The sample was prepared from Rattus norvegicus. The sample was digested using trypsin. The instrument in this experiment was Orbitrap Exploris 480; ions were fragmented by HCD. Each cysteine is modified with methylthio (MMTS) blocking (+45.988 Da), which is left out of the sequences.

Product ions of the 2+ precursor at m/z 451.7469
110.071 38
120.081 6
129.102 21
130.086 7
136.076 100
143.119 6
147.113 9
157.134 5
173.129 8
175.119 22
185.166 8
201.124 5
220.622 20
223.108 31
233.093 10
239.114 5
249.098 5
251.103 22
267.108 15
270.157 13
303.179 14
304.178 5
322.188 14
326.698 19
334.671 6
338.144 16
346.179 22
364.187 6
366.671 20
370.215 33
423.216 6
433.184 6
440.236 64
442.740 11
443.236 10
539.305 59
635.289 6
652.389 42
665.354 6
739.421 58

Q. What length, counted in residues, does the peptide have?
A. 7 amino acid residues.

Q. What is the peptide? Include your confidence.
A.
- YSLVHQR: 99%

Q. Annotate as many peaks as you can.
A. 110.071 -> imm(H) | 136.076 -> imm(Y) | 173.129 -> int. SL-CO | 175.119 -> y(1) | 201.124 -> int. SL | 223.108 -> a(2) | 233.093 -> b(2)-H2O | 251.103 -> b(2) | 270.157 -> y(4)++ | 303.179 -> y(2) | 326.698 -> y(5)++ | 346.179 -> b(3)-H2O | 364.187 -> b(3) | 370.215 -> y(6)++ | 440.236 -> y(3) | 442.740 -> precursor-H2O++ | 443.236 -> precursor-NH3++ | 539.305 -> y(4) | 652.389 -> y(5) | 739.421 -> y(6)

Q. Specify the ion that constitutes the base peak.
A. The ion at m/z 136.076 is imm(Y), corresponding to the immonium ion of tyrosine.

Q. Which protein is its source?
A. FYVE and coiled-coil domain-containing protein 1 (Fyco1, D3Z9D2), residues 110 to 116.

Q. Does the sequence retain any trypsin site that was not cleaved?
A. Count: 0.

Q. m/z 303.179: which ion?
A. The peak at m/z 303.179 is the ion y(2), which here means the last 2 residues (QR), charge 1+.